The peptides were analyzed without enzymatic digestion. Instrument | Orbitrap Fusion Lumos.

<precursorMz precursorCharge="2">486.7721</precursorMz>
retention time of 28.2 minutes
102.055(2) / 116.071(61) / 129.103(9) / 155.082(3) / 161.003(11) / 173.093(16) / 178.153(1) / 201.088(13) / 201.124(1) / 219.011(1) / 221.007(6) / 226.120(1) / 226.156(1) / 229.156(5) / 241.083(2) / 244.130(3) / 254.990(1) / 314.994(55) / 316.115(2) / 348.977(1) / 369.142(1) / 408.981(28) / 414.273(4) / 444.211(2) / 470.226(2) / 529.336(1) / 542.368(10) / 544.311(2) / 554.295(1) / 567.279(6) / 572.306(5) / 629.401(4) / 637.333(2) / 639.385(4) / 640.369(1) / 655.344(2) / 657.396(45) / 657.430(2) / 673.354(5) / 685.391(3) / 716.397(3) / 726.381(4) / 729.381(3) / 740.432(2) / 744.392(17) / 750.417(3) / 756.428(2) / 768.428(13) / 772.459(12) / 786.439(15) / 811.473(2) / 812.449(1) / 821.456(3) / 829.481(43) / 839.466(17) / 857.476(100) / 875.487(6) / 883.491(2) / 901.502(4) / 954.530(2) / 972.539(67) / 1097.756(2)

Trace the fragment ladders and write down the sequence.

Precursor: m/z 486.7721; charge: 2+; neutral mass: 971.530 Da.

Beginning at water plus a proton (19.018), read the y ions from the C-terminus:
y1 116.071: +97.053 = P
y2 229.156: +113.085 = L/I
y? 529.336: +300.180 = residues left unassigned
y? 657.430: +128.094 = K
y? 772.459: +115.029 = D
y? 901.502: +129.043 = E
MH+ - last y ion: 71.03 = A

The b series goes from the N-terminus, and its starting value is a proton (1.007):
b2 201.088: +200.081 = perhaps A + E, or C + P (order unknown)
b3 316.115: +115.027 = D
b4 444.211: +128.096 = K
b5 572.306: +128.095 = K
b6 673.354: +101.048 = T
b7 744.392: +71.038 = A
b8 857.476: +113.084 = L/I
The gap from the last b ion to the whole peptide (MH+, less water) is 97.05, which corresponds to P

The peptide matched here is AEDKKTALP; its mass is calculated as 971.529 Da. The ladders do not distinguish L from I.

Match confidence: confident, 99%
Ion assignments: 102.055 Imm-E, 116.071 y1, 173.093 a2, 201.088 b2, 229.156 y2, 244.130 DK internal, 316.115 b3, 414.273 KTAL internal, 444.211 b4, 529.336 y5, 544.311 a5, 554.295 b5-H2O, 572.306 b5, 655.344 b6-H2O, 657.430 y6, 673.354 b6, 716.397 a7, 726.381 b7-H2O, 744.392 b7, 772.459 y7, 829.481 a8, 839.466 b8-H2O, 857.476 b8, 883.491 y8-H2O, 901.502 y8, 972.539 parent